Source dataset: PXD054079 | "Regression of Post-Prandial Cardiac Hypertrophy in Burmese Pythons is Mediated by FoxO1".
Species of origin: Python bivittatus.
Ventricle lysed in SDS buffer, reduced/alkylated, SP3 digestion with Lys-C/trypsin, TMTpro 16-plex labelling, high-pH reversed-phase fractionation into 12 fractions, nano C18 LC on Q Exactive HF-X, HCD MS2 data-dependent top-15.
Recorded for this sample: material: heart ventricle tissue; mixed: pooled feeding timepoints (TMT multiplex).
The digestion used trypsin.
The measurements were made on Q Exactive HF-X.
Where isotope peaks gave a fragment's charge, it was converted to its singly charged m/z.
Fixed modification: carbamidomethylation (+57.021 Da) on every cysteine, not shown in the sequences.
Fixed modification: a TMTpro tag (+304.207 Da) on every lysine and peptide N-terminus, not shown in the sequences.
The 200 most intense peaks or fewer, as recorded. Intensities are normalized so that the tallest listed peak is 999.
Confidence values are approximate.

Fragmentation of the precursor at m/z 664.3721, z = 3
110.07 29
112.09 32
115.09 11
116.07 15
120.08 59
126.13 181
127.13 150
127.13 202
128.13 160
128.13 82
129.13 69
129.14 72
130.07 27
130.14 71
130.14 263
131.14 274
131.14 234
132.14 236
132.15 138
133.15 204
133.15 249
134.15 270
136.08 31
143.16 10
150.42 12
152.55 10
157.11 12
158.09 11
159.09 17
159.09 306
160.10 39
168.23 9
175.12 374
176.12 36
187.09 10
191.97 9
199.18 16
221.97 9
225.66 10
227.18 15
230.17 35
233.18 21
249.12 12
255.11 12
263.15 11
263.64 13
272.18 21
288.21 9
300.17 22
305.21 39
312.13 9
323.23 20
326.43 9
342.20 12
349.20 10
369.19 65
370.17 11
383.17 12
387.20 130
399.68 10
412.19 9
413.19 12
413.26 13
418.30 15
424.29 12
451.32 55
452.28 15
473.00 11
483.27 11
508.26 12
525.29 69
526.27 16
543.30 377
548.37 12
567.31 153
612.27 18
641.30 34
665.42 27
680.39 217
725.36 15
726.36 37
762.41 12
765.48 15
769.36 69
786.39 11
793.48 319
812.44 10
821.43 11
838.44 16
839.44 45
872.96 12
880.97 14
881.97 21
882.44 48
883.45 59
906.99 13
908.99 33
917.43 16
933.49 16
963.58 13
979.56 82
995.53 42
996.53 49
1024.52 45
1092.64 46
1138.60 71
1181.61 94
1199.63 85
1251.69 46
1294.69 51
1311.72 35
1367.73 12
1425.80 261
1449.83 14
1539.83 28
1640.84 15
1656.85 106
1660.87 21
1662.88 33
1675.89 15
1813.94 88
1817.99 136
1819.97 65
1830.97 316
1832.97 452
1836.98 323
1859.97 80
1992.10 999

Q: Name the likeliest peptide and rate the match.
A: FDLLWLIQDRPDR
Match confidence: very strong

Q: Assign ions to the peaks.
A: 112.09 [R-NH3 immonium] | 120.08 [F immonium] | 126.13 [tag reporter] | 127.13 [tag reporter] | 127.13 [tag reporter] | 128.13 [tag reporter] | 128.13 [tag reporter] | 129.13 [tag reporter] | 129.14 [tag reporter] | 130.14 [tag reporter] | 130.14 [tag reporter] | 131.14 [tag reporter] | 131.14 [tag reporter] | 132.14 [tag reporter] | 132.15 [tag reporter] | 133.15 [tag reporter] | 133.15 [tag reporter] | 134.15 [tag reporter] | 157.11 [y1-H2O] | 158.09 [y1-NH3] | 159.09 [W immonium] | 160.10 [W immonium 13C] | 175.12 [y1] | 176.12 [y1 13C] | 263.64 [y4-NH3++] | 305.21 [tag ion] | 342.20 [internal DLL] | 369.19 [y3-H2O] | 370.17 [y3-NH3] | 387.20 [y3] | 413.26 [internal LLW] | 424.29 [a1] | 452.28 [b1] | 525.29 [y4-H2O] | 526.27 [y4-NH3] | 543.30 [y4] | 567.31 [b2] | 641.30 [y5-NH3] | 680.39 [b3] | 765.48 [a4] | 769.36 [y6-NH3] | 786.39 [y6] | 793.48 [b4] | 882.44 [y7-NH3] | 979.56 [b5] | 995.53 [y8-NH3] | 996.53 [y8-NH3 13C] | 1092.64 [b6] | 1181.61 [y9-NH3] | 1294.69 [y10-NH3] | 1311.72 [y10] | 1539.83 [y12]

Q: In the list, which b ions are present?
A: b1, b2, b3, b4, b5 and b6.

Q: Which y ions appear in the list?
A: y1, y3, y4, y6, y10 and y12.

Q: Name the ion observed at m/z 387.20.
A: m/z 387.20 corresponds to y3, i.e. the last 3 residues (PDR), charge 1+.

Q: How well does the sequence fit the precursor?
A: The calculated m/z comes out at 664.3726, for an error of -0.8 ppm.